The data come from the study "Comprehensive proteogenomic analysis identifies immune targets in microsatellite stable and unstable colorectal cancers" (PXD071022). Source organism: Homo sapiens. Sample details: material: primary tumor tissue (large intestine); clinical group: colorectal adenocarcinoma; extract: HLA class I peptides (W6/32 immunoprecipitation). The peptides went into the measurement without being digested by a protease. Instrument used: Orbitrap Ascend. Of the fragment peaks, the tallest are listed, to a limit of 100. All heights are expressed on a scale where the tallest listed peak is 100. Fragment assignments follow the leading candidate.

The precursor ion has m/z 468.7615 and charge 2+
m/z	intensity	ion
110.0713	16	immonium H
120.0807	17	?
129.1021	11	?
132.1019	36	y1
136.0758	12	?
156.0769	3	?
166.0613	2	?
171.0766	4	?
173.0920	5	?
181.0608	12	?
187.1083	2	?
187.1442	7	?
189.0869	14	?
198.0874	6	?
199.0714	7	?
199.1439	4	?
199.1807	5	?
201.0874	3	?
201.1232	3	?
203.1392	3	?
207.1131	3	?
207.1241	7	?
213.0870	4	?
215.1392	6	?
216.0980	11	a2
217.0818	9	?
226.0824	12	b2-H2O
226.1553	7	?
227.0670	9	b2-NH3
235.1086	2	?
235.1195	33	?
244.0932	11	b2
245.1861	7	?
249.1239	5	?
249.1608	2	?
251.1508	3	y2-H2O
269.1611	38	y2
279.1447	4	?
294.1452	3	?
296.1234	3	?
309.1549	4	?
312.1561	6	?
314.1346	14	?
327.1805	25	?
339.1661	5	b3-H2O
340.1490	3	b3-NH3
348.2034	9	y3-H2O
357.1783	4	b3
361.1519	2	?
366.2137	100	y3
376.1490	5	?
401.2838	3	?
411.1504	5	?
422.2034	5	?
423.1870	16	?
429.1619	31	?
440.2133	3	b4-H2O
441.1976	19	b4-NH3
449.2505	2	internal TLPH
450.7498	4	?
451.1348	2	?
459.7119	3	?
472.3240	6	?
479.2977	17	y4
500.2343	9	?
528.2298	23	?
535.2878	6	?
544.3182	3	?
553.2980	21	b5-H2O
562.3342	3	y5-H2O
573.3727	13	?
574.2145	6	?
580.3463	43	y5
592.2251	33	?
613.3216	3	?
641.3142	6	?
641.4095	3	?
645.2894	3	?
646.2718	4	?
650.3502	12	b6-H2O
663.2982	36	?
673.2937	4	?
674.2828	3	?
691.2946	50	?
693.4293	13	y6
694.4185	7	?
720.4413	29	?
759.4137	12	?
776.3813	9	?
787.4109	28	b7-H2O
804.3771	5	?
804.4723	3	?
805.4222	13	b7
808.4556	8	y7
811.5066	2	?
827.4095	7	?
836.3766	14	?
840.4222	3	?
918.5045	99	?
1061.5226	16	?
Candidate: QDITLPHL [secure]
Modifications: none; Molecular formula: C42H69N11O13; Theoretical neutral mass: 935.5076 Da; Matched intensity: 37%; Bond coverage: 7 of 7; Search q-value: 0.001; Protein: FAST kinase domain-containing protein 4 (TBRG4, Q969Z0); Organism: Homo sapiens; Order not fixed by the main ion series: none